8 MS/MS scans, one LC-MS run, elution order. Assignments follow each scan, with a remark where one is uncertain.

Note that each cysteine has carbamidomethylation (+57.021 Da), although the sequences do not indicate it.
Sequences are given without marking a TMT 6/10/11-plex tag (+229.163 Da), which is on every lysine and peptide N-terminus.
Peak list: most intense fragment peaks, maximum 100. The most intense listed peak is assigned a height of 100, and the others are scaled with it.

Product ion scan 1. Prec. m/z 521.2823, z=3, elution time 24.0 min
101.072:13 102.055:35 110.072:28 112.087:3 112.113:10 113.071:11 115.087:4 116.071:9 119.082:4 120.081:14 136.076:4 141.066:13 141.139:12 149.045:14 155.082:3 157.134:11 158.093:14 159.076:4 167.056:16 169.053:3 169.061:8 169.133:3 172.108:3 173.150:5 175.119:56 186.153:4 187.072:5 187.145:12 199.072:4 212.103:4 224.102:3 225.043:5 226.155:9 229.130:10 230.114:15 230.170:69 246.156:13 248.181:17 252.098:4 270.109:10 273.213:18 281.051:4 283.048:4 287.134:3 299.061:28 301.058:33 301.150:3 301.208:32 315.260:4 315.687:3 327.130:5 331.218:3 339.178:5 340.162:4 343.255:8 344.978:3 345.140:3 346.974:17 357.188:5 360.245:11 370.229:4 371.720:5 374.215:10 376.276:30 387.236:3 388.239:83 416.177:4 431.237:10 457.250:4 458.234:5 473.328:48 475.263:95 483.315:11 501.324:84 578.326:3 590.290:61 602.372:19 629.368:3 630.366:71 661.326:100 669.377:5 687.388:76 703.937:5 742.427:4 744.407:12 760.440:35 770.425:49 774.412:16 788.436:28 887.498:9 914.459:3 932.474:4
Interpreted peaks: y1 at 175.119, y2 at 246.156, y3 at 374.215, y4 at 475.263, y5 at 590.290, y6 at 661.326, y7 at 774.412, y9 at 932.474, b1 at 301.208, b2 at 388.239, b3 at 501.324, b4 at 630.366, b5 at 687.388, b6 at 788.436, y1-17 at 158.093, y2-17 at 229.130, y3-17 at 357.188, y4-18 at 457.250, y4-17 at 458.234, y5-17^2 at 287.134, b2-18 at 370.229, b3-18 at 483.315, b5-18 at 669.377, b6-18 at 770.425, a1 at 273.213, a2 at 360.245, a3 at 473.328, a4 at 602.372, a6 at 760.440, int. GT-18 at 141.066, int. GT at 159.076, int. EG-18 at 169.061, int. EG at 187.072, int. TQ-18 at 212.103, int. TQ at 230.114, int. TQA at 301.150, int. DTQ-18 at 327.130, int. DTQ at 345.140, int. ADTQ at 416.177, imm. Q at 101.072, imm. E at 102.055, imm. R-17 at 112.087, whole tag at 230.170
Best match: ASLEGTLADTQAR
Confidence: 0.99

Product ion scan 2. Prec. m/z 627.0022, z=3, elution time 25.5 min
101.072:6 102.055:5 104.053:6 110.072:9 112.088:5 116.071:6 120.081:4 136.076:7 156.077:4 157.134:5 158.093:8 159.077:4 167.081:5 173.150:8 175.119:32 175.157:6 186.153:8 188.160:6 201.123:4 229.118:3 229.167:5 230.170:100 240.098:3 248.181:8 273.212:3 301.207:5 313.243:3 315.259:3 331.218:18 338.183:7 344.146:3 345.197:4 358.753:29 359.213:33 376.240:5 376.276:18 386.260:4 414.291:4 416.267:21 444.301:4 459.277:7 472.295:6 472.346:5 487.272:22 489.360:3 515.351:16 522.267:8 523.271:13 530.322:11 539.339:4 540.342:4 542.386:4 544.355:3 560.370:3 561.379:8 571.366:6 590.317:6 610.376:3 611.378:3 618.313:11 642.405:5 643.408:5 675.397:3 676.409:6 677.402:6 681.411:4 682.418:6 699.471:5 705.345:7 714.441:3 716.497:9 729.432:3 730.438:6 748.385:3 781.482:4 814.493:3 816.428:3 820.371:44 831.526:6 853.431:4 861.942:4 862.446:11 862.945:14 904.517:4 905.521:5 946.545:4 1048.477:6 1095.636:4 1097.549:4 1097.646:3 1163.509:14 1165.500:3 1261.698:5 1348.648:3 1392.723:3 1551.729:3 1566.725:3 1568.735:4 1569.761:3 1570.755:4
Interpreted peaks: y1 at 175.119, y4 at 716.497, y4^2 at 358.753, y5 at 831.526, y5^2 at 416.267, y6 at 946.545, y7^2 at 530.322, y9 at 1261.698, b1 at 359.213, b2 at 487.272, b3 at 618.313, b4 at 705.345, b5 at 820.371, b7 at 1048.477, b8 at 1163.509, y1-17 at 158.093, y2-17 at 515.351, y4-17 at 699.471, y5-17 at 814.493, a1 at 331.218, a2 at 459.277, a3 at 590.317, int. DI-28 at 201.123, int. DI at 229.118, int. DID at 344.146, int. AIK at 542.386, imm. Q at 101.072, imm. E at 102.055, imm. M at 104.053, imm. R-17 at 112.088, whole tag at 230.170
Best match: EQMSDIDDAIKR
Confidence: 0.99

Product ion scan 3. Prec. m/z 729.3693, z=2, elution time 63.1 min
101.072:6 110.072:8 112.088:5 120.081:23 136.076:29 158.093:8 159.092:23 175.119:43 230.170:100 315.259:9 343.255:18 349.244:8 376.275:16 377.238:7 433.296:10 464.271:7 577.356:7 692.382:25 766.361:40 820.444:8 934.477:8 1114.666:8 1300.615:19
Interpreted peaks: y1 at 175.119, y5 at 766.361, b1 at 377.238, b2 at 464.271, b3 at 577.356, b4 at 692.382, b5 at 820.444, b6 at 934.477, y1-17 at 158.093, a1 at 349.244, imm. Q at 101.072, imm. R-17 at 112.088, imm. F at 120.081, imm. Y at 136.076, imm. W at 159.092, whole tag at 230.170
Best match: FSLDQNWYR
Confidence: 0.50
Not ruled out: FSIDQNWYR 0.50

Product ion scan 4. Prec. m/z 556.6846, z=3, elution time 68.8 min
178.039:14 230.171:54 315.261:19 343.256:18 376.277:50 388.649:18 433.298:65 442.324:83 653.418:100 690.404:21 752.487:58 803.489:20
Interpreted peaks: y1 at 376.277, y2 at 433.298, y4 at 690.404, y5 at 803.489, b1 at 343.256, b2 at 442.324, b4 at 653.418, b5 at 752.487, a1 at 315.261, whole tag at 230.171
Best match: IVPNVLLEQGK
Confidence: 0.99

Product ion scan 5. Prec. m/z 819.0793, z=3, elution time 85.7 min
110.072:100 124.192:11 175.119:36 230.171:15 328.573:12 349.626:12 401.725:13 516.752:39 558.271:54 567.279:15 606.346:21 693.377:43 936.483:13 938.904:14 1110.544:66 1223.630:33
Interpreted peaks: y1 at 175.119, y7 at 936.483, y9 at 1110.544, y10 at 1223.630, b3 at 606.346, b4 at 693.377, b7^2 at 516.752, b8^2 at 567.279, b8-18^2 at 558.271, imm. H at 110.072, whole tag at 230.171
Best match: FQTSHSDTVLSSLEQYVER
Confidence: 0.90

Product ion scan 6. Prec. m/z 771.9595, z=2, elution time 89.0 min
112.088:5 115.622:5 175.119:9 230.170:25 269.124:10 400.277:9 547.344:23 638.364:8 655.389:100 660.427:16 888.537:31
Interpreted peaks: y1 at 175.119, y6 at 655.389, b2 at 400.277, b3 at 547.344, b4 at 660.427, b6 at 888.537, y6-17 at 638.364, int. PNG at 269.124, imm. R-17 at 112.088, whole tag at 230.170
Best match: GLFIIDPNGIVR
Confidence: 0.90

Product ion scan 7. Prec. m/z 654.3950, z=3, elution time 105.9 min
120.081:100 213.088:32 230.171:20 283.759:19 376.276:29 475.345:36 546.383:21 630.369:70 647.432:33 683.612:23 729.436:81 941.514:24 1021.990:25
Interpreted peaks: y1 at 376.276, y2 at 475.345, y3 at 546.383, y4 at 647.432, b4 at 630.369, b5 at 729.436, b7 at 941.514, int. PD at 213.088, imm. F at 120.081, whole tag at 230.171
Best match: EVTAVPDLFLTAVK
Confidence: 0.99

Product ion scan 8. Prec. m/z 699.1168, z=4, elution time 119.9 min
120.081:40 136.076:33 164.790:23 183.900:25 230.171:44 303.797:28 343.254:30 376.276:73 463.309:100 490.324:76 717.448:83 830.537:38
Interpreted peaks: y1 at 376.276, y2 at 463.309, b1 at 343.254, b2 at 490.324, b5 at 717.448, b6 at 830.537, imm. F at 120.081, imm. Y at 136.076, whole tag at 230.171
Best match: LFIGGLSYDTTEQSLEEAFSK
Confidence: 0.90

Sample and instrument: Material from Danio rerio was analysed. Zebrafish were exposed for 21 days to the aromatase inhibitor fadrozole at 0, 0.1, 1 and 10 µg/L in a fish short-term reproduction assay to link aromatase inhibition with reproductive effects. Liver and gonad proteomes of each sex were quantified by TMT-6plex, with the dose groups and replicates pooled into one multiplexed run per tissue. Tissue homogenized in urea/thiourea/CHAPS/TEAB; TCEP reduction, iodoacetamide alkylation, overnight trypsin digestion; TMT-6plex labelling and pooling; nanoLC gradient 5–95% acetonitrile, data-dependent acquisition on Q Exactive. The sample: material: testis; time: 21 days exposure. Digestion enzyme: trypsin. Data acquired on Q Exactive.